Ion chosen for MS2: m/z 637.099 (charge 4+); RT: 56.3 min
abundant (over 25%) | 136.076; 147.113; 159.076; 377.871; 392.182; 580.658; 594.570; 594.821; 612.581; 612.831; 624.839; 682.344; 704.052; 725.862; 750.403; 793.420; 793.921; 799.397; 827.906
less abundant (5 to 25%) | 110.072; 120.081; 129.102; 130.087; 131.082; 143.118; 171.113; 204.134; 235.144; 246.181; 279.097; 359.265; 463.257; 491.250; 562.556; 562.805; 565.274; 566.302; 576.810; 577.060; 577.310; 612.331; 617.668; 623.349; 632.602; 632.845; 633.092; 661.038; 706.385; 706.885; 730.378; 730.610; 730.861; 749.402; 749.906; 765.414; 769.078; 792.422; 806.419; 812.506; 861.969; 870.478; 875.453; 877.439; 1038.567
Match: VAAGHELQPLAIVDQRPSSRASSR - 90%
Modified residues: none
Calculated mass: 2544.3521 Da
Intensity explained: 34%
Source protein: Gap junction alpha-1 protein (Gja1, P23242)
Protein's organism: Mus musculus
Order not fixed by the main ion series: G4-H5, P9-L10, A11-D14, Q15-R24
Marked peaks: 566.302 y10++, 377.871 y10+++, 765.414 y14++, 870.478 y16++ +PL, 580.658 y16+++, 623.349 y17+++ +Q, 661.038 y18+++ +L, 704.052 y19+++ +E, 576.810 y21++++ +GH, 792.422 y22+++ +A, 594.570 y22++++, 612.331 y23++++ +A, 171.113 b2 +VA, 565.274 b6, 806.419 b8 +LQ, 861.969 y16-NH3++, 143.118 a2, 632.602 p-H2O++++, 632.845 p-NH3++++, 110.072 imm. H, 577.060 y21++++ iso1, 577.310 y21++++ iso2, 594.821 y22++++ iso1, 612.581 y23++++ iso1, 612.831 y23++++ iso2, 633.092 p-NH3++++ iso1

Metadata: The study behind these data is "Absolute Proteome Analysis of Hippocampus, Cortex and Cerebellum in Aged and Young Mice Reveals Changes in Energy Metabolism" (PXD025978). Species sampled: Mus musculus. The proteins were cleaved with trypsin. Recorded with HCD fragmentation (instrument: Q Exactive HF).